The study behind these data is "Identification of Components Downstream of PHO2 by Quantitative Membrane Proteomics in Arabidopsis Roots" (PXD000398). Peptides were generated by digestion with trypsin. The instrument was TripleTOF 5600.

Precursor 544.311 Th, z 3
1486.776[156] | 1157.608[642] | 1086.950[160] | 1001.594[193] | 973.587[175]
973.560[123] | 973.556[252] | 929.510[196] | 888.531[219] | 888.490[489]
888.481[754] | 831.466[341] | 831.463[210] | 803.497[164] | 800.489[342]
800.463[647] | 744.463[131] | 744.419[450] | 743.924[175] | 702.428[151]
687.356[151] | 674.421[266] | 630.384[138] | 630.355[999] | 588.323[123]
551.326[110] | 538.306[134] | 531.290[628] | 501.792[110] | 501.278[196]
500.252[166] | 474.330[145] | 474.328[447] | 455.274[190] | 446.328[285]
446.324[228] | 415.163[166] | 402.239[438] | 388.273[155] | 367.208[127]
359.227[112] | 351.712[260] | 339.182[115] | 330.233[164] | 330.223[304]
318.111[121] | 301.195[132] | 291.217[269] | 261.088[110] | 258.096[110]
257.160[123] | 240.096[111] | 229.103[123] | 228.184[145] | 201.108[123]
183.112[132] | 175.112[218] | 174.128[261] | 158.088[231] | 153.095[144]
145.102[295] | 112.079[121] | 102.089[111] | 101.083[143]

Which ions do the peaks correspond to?
m/z 402.239: y3
m/z 531.290: y4
m/z 630.355: y5
m/z 800.463: y7
m/z 929.510: y8
m/z 1157.608: y10
m/z 474.328: b2
m/z 702.428: b4
m/z 351.712: b4^2
m/z 831.463: b5
m/z 888.481: b6
m/z 257.160: y2-NH3
m/z 446.328: a2
m/z 538.306: p-H2O^3
m/z 318.111: int. MEG
m/z 415.163: int. PMEG

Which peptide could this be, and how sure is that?
(+144.10)-GK(+144.10)PMEGIVEQVR (prob. 0.99)

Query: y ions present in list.
y3, y4, y5, y7, y8 and y10.

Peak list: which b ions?
b2, b4, b5 and b6.

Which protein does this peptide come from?
Ribonuclease TUDOR 1 (TSN1, Q8VZG7), residues 185 to 196; it is shared, with other genes numbering 4.